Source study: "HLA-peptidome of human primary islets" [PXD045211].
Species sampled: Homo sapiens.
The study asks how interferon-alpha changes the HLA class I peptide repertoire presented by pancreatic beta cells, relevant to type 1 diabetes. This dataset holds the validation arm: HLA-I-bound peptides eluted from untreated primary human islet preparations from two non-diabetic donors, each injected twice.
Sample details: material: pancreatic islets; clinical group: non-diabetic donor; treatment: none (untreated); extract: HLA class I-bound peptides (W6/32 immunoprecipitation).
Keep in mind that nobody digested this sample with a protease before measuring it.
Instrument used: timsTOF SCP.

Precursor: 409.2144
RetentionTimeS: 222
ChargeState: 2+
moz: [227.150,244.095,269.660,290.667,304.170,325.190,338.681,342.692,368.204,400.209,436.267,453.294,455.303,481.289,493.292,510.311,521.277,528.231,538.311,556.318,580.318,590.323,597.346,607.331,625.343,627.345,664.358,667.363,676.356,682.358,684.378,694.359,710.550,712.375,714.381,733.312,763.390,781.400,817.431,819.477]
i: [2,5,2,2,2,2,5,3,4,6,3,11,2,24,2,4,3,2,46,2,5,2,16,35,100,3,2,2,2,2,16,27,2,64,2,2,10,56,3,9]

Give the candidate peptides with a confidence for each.
RPGGLGSSS
P(correct): 99%

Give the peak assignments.
368.204 is b4+, 481.289 is b5+ +L, 538.311 is b6+ +G, 269.660 is b6++, 625.343 is b7+ +S, 712.375 is b8+ +S, 607.331 is b7-H2O+, 304.170 is b7-H2O++, 694.359 is b8-H2O+, 453.294 is a5+, 510.311 is a6+, 597.346 is a7+, 684.378 is a8+, 400.209 is precursor-H2O++, 325.190 is PGGL internal

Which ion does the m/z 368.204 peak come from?
The peak at m/z 368.204 is the ion b4+, which here means the first 4 residues (RPGG), charge 1+.

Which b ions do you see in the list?
b4, b5, b6, b7 and b8.

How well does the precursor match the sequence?
The calculated m/z is 409.2118, so the error is +6.4 ppm.

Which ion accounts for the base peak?
You are looking at b7+ at m/z 625.343, which corresponds to the first 7 residues (RPGGLGS), charge 1+.